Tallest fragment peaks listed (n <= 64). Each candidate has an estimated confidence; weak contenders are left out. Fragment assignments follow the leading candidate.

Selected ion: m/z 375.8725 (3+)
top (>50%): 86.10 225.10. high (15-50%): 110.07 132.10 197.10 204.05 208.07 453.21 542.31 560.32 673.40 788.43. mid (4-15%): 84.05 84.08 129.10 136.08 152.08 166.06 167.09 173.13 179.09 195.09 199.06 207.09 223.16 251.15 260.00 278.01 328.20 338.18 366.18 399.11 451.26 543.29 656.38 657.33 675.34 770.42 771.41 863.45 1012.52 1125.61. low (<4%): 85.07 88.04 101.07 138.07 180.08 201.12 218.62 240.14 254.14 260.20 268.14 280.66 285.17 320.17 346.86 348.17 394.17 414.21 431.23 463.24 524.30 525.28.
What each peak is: 132.10 (y1) | 260.20 (y2) | 673.40 (y5) | 788.43 (y6) | 451.26 (y7++) | 346.86 (y8+++) | 225.10 (b2) | 338.18 (b3) | 453.21 (b4) | 656.38 (y5-NH3) | 328.20 (y5-H2O++) | 770.42 (y6-H2O) | 207.09 (b2-H2O) | 320.17 (b3-H2O) | 197.10 (a2) | 1125.61 (precursor) | 223.16 (int HI-CO) | 251.15 (int HI) | 285.17 (int QR) | 366.18 (int HID) | 542.31 (int QREK) | 84.05 (immonium E-H2O) | 84.08 (immonium K-NH3) | 86.10 (immonium L/I) | 88.04 (immonium D) | 101.07 (immonium Q) | 110.07 (immonium H)
Best candidate: SHIDQREKI
Match probability: 0.95
Other candidates: none
Molecular formula: C47H80N16O16; Mass error: +1.6 ppm; Bonds covered: 6 of 8; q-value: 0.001; From protein: Ubiquitin carboxyl-terminal hydrolase 53 (USP53, Q70EK8); Residues: 433-441; Organism: Homo sapiens

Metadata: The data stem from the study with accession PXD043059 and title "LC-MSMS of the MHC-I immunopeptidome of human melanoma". Sample: Homo sapiens. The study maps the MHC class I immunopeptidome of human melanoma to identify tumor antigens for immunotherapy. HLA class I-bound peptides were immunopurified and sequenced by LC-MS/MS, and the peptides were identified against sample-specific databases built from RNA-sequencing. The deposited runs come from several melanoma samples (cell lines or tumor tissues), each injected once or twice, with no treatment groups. Conditions of this sample: extract: MHC class I immunoprecipitated peptides. The peptides under study were measured in the absence of a protease digestion step. Instrument = orbitrap.